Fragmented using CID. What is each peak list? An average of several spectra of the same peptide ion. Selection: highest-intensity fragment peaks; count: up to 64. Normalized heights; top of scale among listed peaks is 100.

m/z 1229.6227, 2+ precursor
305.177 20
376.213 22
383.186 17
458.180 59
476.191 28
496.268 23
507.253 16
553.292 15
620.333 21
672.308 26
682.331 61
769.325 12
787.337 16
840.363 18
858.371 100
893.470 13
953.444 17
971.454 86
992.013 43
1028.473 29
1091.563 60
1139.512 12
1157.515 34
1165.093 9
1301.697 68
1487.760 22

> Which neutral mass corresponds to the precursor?
2457.231 Da, calculated as (m/z − 1.00728) × 2.

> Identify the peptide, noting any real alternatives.
[Acetyl]-SASSTPVDALGEPIPTSSVLMAASK, near certain

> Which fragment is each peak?
305.18 = y3, 376.21 = y4, 383.19 = internal-PVDA, 458.18 = b5-H2O, 476.19 = b5, 496.27 = internal-PVDAL, 507.25 = y5, 553.29 = internal-PVDALG, 620.33 = y6, 672.31 = b7, 769.33 = b8-H2O, 787.34 = b8, 840.36 = b9-H2O, 858.37 = b9, 893.47 = y9, 953.44 = b10-H2O, 971.45 = b10, 992.01 = y20²⁺, 1028.47 = b11, 1091.56 = y11, 1139.51 = b12-H2O, 1157.52 = b12, 1165.09 = y24²⁺, 1301.70 = y13, 1487.76 = y15

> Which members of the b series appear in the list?
b5, b7, b8, b9, b10, b11 and b12.

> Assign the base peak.
Ion b9 is the peak at m/z 858.371: the first 9 residues (SASSTPVDA), charge 1+.

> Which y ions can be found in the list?
y3, y4, y5, y6, y9, y11, y13, y15, y20 and y24.